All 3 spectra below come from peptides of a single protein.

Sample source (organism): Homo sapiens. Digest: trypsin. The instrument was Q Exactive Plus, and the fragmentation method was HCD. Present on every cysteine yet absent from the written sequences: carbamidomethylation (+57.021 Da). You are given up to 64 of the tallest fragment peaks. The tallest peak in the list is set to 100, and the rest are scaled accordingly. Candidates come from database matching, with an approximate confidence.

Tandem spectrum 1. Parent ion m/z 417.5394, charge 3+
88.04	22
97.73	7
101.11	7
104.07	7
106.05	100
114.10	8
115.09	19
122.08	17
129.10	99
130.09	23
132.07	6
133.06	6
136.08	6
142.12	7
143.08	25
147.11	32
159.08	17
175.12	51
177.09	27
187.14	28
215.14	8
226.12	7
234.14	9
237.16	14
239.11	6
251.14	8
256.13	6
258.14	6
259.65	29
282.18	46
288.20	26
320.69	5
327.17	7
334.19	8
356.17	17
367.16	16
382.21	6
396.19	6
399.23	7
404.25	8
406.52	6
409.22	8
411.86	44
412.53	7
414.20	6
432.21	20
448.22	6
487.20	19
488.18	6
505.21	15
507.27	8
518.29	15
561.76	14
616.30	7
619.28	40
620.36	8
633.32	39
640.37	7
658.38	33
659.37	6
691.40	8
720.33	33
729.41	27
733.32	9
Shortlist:
* KDCTLDNKEK (almost certain)
Annotated peaks:
88.04,imm D
101.11,a1
129.10,y1-H2O
130.09,y1-NH3
147.11,y1
226.12,b2-H2O
251.14,y4-NH3++
258.14,y2-H2O
259.65,y4++
367.16,b6++
404.25,y3
411.86,precursor-NH3+++
487.20,b4-H2O
488.18,b4-NH3
505.21,b4
518.29,y4
561.76,y9++
616.30,y5-NH3
633.32,y5
733.32,b6

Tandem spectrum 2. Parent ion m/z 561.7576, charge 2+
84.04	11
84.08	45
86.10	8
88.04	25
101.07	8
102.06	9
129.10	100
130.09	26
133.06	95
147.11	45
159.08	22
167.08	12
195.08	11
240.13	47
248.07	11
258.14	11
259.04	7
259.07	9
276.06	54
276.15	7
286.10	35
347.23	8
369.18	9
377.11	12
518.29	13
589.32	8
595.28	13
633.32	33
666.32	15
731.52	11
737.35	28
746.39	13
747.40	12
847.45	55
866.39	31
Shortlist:
* DCTLDNKEK (almost certain)
Annotated peaks:
84.04,imm E-H2O
84.08,imm K-NH3
86.10,imm L/I
88.04,a1
102.06,imm E
129.10,y1-H2O
130.09,y1-NH3
147.11,y1
248.07,a2
258.14,y2-H2O
276.06,b2
276.15,y2
377.11,b3
518.29,y4
633.32,y5
746.39,y6
847.45,y7

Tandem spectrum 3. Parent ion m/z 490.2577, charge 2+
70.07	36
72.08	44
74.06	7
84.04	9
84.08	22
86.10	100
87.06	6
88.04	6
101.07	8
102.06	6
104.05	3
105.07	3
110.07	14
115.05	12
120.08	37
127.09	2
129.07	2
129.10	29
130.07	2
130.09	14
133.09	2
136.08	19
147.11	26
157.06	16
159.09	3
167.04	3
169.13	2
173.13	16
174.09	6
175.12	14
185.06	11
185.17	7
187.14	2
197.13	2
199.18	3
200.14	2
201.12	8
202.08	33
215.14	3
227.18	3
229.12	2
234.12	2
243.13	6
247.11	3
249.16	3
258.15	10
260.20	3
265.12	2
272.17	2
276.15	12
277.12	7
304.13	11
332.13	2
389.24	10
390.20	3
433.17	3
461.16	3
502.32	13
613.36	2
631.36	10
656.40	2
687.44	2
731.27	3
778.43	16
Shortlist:
* SNFELLEK (almost certain)
Annotated peaks:
84.04,imm E-H2O
84.08,imm K-NH3
86.10,imm L/I
87.06,imm N
102.06,imm E
120.08,imm F
129.10,y1-H2O
130.09,y1-NH3
147.11,y1
174.09,a2
185.06,b2-NH3
199.18,internal LL-CO
202.08,b2
215.14,internal EL-CO
227.18,internal LL
243.13,internal EL
258.15,y2-H2O
276.15,y2
277.12,internal FE
332.13,b3-NH3
389.24,y3
390.20,internal FEL
461.16,b4-NH3
502.32,y4
613.36,y5-H2O
631.36,y5
778.43,y6

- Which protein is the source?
  Protein-tyrosine kinase 2-beta (PTK2B, Q14289).

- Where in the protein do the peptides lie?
  SNFELLEK (199-206), KDCTLDNKEK (461-470), DCTLDNKEK (462-470).

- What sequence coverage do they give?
  Covered: 18 of 1009 residues = 2%.